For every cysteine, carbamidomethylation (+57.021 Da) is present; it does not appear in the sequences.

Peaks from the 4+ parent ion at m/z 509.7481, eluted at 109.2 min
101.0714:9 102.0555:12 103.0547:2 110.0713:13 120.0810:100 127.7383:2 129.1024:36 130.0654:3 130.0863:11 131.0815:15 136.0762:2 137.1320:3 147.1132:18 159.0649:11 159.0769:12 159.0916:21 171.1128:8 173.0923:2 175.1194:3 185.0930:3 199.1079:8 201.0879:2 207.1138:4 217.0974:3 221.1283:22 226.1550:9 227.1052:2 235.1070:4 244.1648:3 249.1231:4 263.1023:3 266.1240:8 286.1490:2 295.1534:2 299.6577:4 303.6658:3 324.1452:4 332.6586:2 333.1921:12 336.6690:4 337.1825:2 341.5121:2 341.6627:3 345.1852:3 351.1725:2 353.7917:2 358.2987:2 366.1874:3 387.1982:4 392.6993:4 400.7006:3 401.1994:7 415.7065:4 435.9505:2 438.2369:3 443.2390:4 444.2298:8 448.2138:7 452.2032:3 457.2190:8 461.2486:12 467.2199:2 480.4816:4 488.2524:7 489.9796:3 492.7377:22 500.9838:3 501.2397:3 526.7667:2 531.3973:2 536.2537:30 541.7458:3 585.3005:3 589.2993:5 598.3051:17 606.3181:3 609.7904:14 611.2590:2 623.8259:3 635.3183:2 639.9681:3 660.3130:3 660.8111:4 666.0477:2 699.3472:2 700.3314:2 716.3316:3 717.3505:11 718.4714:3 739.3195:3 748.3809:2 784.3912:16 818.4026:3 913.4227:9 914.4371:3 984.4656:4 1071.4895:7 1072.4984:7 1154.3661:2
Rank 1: TPKFDQTFSAEWHQWK
Estimated probability: 99%
Elemental formula: C96H130N24O26 | Monoisotopic mass: 2034.9588 Da | Bonds covered: 12 of 15 | Protein match: Procathepsin L (Ctsl, P06797) | Location: 18-33 | Organism: Mus musculus
Ions assigned:
| m/z | ion |
|---|---|
| 101.0714 | imm(Q) |
| 102.0555 | imm(E) |
| 110.0713 | imm(H) |
| 120.0810 | imm(F) |
| 129.1024 | y1-H2O |
| 130.0863 | y1-NH3 |
| 131.0815 | SA-CO internal |
| 147.1132 | y1 |
| 159.0769 | SA internal |
| 159.0916 | imm(W) |
| 171.1128 | a2 |
| 173.0923 | AE-CO internal |
| 199.1079 | b2 |
| 201.0879 | AE internal |
| 207.1138 | FS-CO internal |
| 217.0974 | FS-H2O internal |
| 221.1283 | TF-CO internal |
| 226.1550 | PK internal |
| 235.1070 | FS internal |
| 249.1231 | TF internal |
| 263.1023 | FD internal |
| 266.1240 | HQ internal |
| 286.1490 | b5-H2O++ |
| 295.1534 | b5++ |
| 299.6577 | y4++ |
| 324.1452 | WH internal |
| 333.1921 | y2 |
| 392.6993 | y5++ |
| 400.7006 | b7-H2O++ |
| 401.1994 | b7-NH3++ |
| 443.2390 | y3-H2O |
| 444.2298 | y3-NH3 |
| 448.2138 | y6-H2O++ |
| 452.2032 | WHQ internal |
| 457.2190 | y6++ |
| 461.2486 | y3 |
| 488.2524 | PKFD internal |
| 492.7377 | y7++ |
| 536.2537 | y8++ |
| 589.2993 | b5 |
| 598.3051 | y4 |
| 609.7904 | y9++ |
| 660.3130 | y10++ |
| 660.8111 | y10++ iso1 |
| 699.3472 | b6-H2O |
| 700.3314 | b6-NH3 |
| 717.3505 | b6 |
| 784.3912 | y5 |
| 818.4026 | b7 |
| 913.4227 | y6 |
| 984.4656 | y7 |
| 1071.4895 | y8 |
| 1072.4984 | y8 iso1 |

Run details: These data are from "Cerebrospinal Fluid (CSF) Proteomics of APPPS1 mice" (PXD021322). Species sampled: Mus musculus. Conditions of this sample: material: cerebrospinal fluid; time: adult. The peptides come from proteins digested with trypsin. Instrument: Q Exactive; fragmentation: HCD.